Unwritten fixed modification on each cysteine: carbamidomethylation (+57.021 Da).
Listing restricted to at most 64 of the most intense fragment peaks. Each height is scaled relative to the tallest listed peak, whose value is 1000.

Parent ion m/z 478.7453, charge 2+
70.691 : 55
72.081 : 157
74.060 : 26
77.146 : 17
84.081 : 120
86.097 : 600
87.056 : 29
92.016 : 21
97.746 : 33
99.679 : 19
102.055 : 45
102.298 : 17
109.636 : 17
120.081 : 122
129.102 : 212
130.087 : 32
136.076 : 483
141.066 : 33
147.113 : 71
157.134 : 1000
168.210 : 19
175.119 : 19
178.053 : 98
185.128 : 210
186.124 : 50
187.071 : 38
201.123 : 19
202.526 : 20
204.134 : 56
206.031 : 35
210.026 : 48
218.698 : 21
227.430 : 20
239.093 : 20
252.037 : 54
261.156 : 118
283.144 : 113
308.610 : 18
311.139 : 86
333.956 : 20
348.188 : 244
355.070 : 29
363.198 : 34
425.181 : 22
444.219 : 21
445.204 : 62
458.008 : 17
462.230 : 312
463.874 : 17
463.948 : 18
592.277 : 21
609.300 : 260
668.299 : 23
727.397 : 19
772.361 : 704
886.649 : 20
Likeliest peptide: LAYNFNKS (0.80) or something unlisted (0.20)
Fragment annotation: 84.08 is imm(K-NH3), 86.10 is imm(L/I), 87.06 is imm(N), 120.08 is imm(F), 136.08 is imm(Y), 157.13 is a(2), 185.13 is b(2), 348.19 is b(3), 425.18 is int YNF, 444.22 is b(4)-H2O, 445.20 is b(4)-NH3, 462.23 is b(4), 592.28 is b(5)-NH3, 609.30 is b(5), 772.36 is y(6)

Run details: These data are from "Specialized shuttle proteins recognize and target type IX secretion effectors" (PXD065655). The sample was prepared from Flavobacterium johnsoniae. enzyme=trypsin. The instrument was Q Exactive Plus. Where isotope peaks gave a fragment's charge, it was converted to its singly charged m/z.